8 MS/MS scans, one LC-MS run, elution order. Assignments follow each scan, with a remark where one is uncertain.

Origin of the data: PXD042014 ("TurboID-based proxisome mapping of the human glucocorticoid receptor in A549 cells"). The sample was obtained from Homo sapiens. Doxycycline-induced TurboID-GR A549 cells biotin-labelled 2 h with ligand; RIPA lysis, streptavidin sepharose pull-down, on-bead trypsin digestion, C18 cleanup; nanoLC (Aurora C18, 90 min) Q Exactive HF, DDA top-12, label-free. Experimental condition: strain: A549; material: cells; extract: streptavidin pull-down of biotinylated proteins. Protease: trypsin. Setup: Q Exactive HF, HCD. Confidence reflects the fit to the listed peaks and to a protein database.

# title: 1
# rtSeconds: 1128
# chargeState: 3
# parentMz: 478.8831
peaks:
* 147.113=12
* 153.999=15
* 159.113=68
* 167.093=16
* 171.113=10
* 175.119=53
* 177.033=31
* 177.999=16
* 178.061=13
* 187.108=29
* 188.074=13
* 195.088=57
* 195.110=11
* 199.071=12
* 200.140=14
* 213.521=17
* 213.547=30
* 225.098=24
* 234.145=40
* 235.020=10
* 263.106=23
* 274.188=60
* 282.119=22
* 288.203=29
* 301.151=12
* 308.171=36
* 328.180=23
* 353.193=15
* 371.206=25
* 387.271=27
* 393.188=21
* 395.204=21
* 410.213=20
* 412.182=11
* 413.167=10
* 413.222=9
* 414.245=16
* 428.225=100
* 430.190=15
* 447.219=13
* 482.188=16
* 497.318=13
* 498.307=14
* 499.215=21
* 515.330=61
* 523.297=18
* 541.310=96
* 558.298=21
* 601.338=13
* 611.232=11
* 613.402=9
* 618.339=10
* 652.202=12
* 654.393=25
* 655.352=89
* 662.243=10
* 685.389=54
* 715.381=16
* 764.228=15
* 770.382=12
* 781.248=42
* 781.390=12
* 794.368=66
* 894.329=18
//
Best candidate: KGDEC(+119.00)ELLGHSK 0.90
PTMs: cysteinylation on C5 | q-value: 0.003 | Order taken from the database: K1-D3
Assigned peaks:
ion	m/z
y4	428.225
y5	541.310
b6	781.248
y2	234.145
int(LGH)	308.171
y6	654.393
y3	371.206
int(GHS)	282.119
int(LGHS)	395.204
y4-H2O	410.213
y5-H2O	523.297
b7	894.329
b4	430.190
y3-H2O	353.193
b6-NH3	764.228
b3	301.151
y1	147.113
b5	652.202
b4-H2O	412.182
b4-NH3	413.167

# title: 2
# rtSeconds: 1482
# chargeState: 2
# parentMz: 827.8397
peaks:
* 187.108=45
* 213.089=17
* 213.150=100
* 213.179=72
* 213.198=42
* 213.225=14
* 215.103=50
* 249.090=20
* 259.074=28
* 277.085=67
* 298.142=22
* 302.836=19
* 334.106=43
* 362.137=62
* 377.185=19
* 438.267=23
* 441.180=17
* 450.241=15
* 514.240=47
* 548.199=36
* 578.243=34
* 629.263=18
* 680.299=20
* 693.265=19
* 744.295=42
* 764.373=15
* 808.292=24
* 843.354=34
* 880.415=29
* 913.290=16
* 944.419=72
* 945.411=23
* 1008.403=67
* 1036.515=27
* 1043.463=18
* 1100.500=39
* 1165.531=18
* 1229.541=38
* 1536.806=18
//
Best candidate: DVM(+15.99)EGVTVDDHMM(+31.99)K 0.50; DVM(+15.99)EGVTVDDHM(+31.99)MK 0.40; none of these 0.10
The peaks do not settle the modification site.
Assigned peaks (best match):
ion	m/z
y8	1008.403
b3	362.137
b2	215.103
a2	187.108
int(M(+15.99)EG)	334.106
b5	548.199
y4	578.243
y6	808.292
y5	693.265
b6-H2O	629.263
y3	441.180

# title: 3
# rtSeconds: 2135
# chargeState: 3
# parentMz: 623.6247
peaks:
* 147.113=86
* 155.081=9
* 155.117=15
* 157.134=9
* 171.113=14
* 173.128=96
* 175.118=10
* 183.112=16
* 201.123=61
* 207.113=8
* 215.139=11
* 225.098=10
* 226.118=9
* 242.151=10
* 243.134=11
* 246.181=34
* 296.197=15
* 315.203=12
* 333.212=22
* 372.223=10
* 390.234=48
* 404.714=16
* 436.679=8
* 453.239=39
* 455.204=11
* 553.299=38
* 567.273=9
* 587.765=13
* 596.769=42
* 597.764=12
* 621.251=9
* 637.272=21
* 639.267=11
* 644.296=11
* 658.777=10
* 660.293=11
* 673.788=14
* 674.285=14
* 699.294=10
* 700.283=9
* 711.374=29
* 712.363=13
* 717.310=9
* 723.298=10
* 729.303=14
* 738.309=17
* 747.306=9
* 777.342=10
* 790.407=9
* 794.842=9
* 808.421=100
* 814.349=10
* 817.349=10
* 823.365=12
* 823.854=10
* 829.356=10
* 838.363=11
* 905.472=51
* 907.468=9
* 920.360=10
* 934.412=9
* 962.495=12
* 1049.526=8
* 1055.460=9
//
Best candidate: LSLEGDHSTPPSAYGSVK with an aluminium ion in place of three protons (+23.958 Da); the site is not settled 0.90
Assigned peaks:
ion	m/z
y8	808.421
a2	173.128
y1	147.113
b2	201.123
y9	905.472
y4	390.234
y9(2+)	453.239
y5	553.299
y2	246.181
y7	711.374
y3	333.212
b2-H2O	183.112
y8(2+)	404.714
b3-H2O	296.197
y3-H2O	315.203
y4-H2O	372.223
int(HS)	225.098
y8-H2O	790.407
b6-H2O	621.251

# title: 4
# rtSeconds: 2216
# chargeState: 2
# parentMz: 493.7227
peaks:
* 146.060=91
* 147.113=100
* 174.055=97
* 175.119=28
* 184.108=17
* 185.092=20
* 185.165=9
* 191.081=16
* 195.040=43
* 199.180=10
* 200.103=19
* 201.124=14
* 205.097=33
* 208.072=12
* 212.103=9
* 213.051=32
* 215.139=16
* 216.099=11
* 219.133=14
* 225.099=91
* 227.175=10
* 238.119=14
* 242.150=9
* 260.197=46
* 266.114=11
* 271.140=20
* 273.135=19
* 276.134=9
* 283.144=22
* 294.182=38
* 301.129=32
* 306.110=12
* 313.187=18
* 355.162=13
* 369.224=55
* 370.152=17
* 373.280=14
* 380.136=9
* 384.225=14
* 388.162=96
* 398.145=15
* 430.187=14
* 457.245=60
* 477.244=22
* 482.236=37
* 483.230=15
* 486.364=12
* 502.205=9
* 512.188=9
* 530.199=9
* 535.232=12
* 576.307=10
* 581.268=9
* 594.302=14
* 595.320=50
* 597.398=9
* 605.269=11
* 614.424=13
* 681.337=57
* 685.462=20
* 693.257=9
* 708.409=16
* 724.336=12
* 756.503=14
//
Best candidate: DW(+3.99)SHYFK 0.90
PTMs: oxidation to kynurenine on W2 | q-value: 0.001 | Order taken from the database: D1-W2
Assigned peaks:
ion	m/z
y1	147.113
y3	457.245
y5	681.337
y2	294.182
y4	594.302
b2	306.110
b4-H2O	512.188
b4	530.199
b5	693.257
a4	502.205

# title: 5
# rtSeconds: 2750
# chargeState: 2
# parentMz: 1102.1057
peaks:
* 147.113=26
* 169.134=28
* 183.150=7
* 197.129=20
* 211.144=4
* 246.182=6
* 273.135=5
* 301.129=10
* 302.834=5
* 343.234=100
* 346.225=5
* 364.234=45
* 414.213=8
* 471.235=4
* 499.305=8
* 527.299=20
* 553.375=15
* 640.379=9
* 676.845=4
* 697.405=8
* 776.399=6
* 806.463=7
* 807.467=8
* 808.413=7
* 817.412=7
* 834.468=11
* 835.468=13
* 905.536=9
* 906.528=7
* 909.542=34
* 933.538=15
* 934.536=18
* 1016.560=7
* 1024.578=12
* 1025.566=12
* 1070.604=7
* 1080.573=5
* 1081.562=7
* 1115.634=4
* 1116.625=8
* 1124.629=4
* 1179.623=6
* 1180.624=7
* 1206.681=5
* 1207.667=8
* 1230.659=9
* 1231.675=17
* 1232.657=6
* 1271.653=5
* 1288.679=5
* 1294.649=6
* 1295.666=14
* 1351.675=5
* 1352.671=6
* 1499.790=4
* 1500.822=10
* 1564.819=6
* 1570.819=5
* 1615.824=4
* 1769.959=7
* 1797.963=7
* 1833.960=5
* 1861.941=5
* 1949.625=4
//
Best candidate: LLHYLGHVM(+15.99)VN(+0.98)GPTTPIPVK 0.99
PTMs: oxidation on M9 and deamidation on N11 | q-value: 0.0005 | Order taken from the database: L1-H3, P13-T15, P16-I17
Assigned peaks:
ion	m/z
y3	343.234
b3	364.234
y9	909.542
int(PV-CO)	169.134
y1	147.113
b4	527.299
int(PV)	197.129
y5	553.375
b8	933.538
y10	1024.578
b7	834.468
int(HY)	301.129
b11-CH4SO	1230.659
b5	640.379
a8	905.536
int(LHY)	414.213
a4	499.305
b6	697.405
b10 M+1	1180.624
a7	806.463
b15-NH3(2+)	817.412
int(PI-CO)	183.150
y2	246.182
b11	1294.649
b12 M+1	1352.671
b10	1179.623
b3-H2O	346.225
y12-CH4SO	1206.681
int(HY-CO)	273.135
b9	1080.573
b12	1351.675
int(PI)	211.144
int(HYLG)	471.235
b10-CH4SO	1115.634

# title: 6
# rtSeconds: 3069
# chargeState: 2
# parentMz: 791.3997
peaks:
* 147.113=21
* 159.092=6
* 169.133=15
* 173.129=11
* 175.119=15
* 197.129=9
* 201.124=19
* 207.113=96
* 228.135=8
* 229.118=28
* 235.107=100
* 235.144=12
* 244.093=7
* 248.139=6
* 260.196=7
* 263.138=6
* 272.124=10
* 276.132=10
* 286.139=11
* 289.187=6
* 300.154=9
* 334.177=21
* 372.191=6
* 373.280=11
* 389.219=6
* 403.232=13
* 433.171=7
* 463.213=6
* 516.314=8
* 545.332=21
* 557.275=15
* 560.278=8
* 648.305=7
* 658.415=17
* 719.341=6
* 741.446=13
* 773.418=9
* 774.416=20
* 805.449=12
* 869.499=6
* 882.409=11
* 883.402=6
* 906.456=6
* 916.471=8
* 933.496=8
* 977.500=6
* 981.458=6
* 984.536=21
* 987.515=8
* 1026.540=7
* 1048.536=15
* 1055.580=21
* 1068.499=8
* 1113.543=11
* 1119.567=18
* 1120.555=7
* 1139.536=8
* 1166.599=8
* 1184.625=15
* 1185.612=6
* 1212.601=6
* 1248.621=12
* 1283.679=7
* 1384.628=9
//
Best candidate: AYVEAN(+0.98)QM(+15.99)LGDLIK 0.90; AYVEANQ(+0.98)M(+15.99)LGDLIK 0.10
The peaks do not settle the modification site.
PTMs: deamidation on N6 and oxidation on M8 | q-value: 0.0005 | Order taken from the database: A1-Y2, G10-D11
Assigned peaks (best match):
ion	m/z
b2	235.107
a2	207.113
int(VE)	229.118
y1	147.113
y9-CH4SO	984.536
b3	334.177
y5	545.332
y10-CH4SO	1055.580
int(VE-CO)	201.124
y10	1119.567
y6	658.415
y9	1048.536
y7(2+)	403.232
y7-CH4SO	741.446
y11	1248.621
int(YV-CO)	235.144
y7	805.449
y3	373.280
int(LGD)	286.139
int(VEA)	300.154
y8	933.496
y8-NH3	916.471
y2	260.196
int(N(+0.98)Q)	244.093
y12-CH4SO	1283.679
int(YV)	263.138
b4	463.213

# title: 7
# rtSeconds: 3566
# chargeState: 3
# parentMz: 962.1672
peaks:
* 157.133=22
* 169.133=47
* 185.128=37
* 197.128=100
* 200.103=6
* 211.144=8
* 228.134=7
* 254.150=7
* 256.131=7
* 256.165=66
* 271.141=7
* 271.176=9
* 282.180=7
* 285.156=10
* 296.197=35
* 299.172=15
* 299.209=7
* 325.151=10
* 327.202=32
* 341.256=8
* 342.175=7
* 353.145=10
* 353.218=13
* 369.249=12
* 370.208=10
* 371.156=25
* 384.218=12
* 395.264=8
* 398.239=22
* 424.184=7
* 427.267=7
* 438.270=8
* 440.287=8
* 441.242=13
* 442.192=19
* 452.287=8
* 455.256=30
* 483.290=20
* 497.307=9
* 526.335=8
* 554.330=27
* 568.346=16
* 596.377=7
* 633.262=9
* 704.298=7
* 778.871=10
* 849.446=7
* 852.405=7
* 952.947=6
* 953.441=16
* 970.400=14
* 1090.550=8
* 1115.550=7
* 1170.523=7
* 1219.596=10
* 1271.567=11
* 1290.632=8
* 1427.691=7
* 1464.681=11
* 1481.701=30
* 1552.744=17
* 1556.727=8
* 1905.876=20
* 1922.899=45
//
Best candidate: AIAIAAGVPVVPGTDAPITSLHEAHEFSN 0.90
PTMs: none | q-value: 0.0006 | Order taken from the database: A1-I2, A6-G7, V8-V11, P12-D15, P17-I18, S20-L21, H22-E23, H25-N29
Assigned peaks:
ion	m/z
b3	256.165
y18	1922.899
b2	185.128
int(VPV)	296.197
int(AIAA)	327.202
y13	1481.701
int(PGTD)	371.156
a2	157.133
y18-NH3	1905.876
int(PGTDA)	442.192
y14	1552.744
b7	568.346
y18-NH3(2+)	953.441
int(AAGV)	299.172
y8	970.400
int(GVPV)	353.218
b4	369.249
y13-NH3	1464.681
y11	1271.567
y5	633.262
int(VPVV)	395.264
a4	341.256
b5	440.287
int(PGT)	256.131
y10	1170.523
y6	704.298
int(GVP)	254.150
int(API)	282.180
int(AGV)	228.134
y18-H2O(2+)	952.947
int(AAG)	200.103

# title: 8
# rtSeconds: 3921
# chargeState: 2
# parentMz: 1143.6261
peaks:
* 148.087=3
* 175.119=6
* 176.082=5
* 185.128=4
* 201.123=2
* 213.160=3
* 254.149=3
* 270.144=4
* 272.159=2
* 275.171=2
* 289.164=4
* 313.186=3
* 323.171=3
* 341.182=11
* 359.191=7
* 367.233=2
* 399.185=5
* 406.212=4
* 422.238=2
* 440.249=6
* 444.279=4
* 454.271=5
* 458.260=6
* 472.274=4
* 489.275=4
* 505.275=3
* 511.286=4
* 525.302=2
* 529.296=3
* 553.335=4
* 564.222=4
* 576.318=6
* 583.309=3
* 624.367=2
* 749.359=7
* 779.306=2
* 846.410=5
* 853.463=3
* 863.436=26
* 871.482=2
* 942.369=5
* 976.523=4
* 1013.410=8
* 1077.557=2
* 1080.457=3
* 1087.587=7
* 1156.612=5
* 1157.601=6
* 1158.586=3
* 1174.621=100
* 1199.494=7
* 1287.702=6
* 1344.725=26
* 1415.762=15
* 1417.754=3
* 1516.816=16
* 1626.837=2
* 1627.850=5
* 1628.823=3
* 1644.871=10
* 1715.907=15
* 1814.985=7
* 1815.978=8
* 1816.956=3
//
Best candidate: IASSIVAQTAGIPTLPW(+3.99)SGSGLR 0.90
PTMs: oxidation to kynurenine on W17 | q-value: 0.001 | Order taken from the database: I1-A2, P16-W17, G19-L22
Assigned peaks:
ion	m/z
y11	1174.621
y8	863.436
y13	1344.725
y15	1516.816
y14	1415.762
y17	1715.907
b4-H2O	341.182
y16	1644.871
y18 M+1	1815.978
y18	1814.985
b4	359.191
y7-NH3	749.359
y11-NH3	1157.601
y12	1287.702
y1	175.119
y6	576.318
y8-NH3	846.410
y16-NH3	1627.850
b5-H2O	454.271
y11-H2O	1156.612
a5	444.279
b5	472.274
y9	976.523
b6-H2O	553.335
y5	489.275
b2	185.128
int(IV)	213.160
b3-H2O	254.149
b9-H2O	853.463
b3	272.159
y16-H2O	1626.837
y10	1077.557
b9	871.482
int(SI)	201.123
b7-H2O	624.367